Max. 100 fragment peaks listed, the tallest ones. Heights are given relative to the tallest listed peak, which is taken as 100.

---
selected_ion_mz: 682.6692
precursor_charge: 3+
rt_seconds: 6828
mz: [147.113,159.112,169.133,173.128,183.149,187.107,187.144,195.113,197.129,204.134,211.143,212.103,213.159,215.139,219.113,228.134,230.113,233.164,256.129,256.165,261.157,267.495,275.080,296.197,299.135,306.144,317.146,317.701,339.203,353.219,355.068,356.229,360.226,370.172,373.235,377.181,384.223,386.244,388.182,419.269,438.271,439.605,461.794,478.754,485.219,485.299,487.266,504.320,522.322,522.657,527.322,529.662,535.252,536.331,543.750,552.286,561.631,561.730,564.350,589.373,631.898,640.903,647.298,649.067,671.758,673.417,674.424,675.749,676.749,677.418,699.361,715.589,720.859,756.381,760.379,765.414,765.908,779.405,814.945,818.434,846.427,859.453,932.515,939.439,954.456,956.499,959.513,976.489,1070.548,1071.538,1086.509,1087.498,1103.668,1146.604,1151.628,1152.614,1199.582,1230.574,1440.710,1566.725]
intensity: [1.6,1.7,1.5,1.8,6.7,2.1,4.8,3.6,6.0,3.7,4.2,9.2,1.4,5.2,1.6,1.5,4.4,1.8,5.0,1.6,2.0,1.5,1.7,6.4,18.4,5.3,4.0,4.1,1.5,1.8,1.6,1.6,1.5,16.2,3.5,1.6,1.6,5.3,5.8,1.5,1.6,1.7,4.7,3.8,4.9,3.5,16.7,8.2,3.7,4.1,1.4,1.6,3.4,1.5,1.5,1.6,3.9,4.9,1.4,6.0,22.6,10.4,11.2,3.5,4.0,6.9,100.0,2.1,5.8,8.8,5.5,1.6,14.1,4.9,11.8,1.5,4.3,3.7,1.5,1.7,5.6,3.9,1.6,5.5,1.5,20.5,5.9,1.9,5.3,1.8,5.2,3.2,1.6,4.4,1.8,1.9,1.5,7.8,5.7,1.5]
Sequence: [Carbamyl]-SVSAFAPIC[Carbamidomethyl]NPVLC[Carbamidomethyl]PWGK [99%]
Chemical formula: C92H140N24O25S2; Share of listed intensity explained: 34%; Bonds covered: 14 of 17; Protein's organism: Homo sapiens
Identified fragments: 147.113 [y(1)] | 187.107 [y(2)-NH3] | 204.134 [y(2)] | 212.103 [b(2)-H2O] | 230.113 [b(2)] | 299.135 [b(3)-H2O] | 306.144 [int. SAF] | 317.146 [b(3)] | 370.172 [b(4)-H2O] | 377.181 [int. SAFA] | 388.182 [b(4)] | 478.754 [y(8)(2+)] | 485.219 [int. PIC[Carbamidomethyl]N] | 487.266 [y(4)] | 535.252 [b(5)] | 647.298 [y(5)] | 720.859 [y(12)(2+)] | 756.381 [y(13)(2+)] | 760.379 [y(6)] | 859.453 [y(7)] | 956.499 [y(8)] | 1070.548 [y(9)] | 1230.574 [y(10)] | 1440.710 [y(12)]

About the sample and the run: Sample species: Homo sapiens. Sample conditions: strain: NB4; material: cells; medium: RPMI-1640; method: label-free nanoLC-MS/MS, Q Exactive, Top10 HCD. The proteins were cleaved with trypsin. The method of fragmentation was HCD.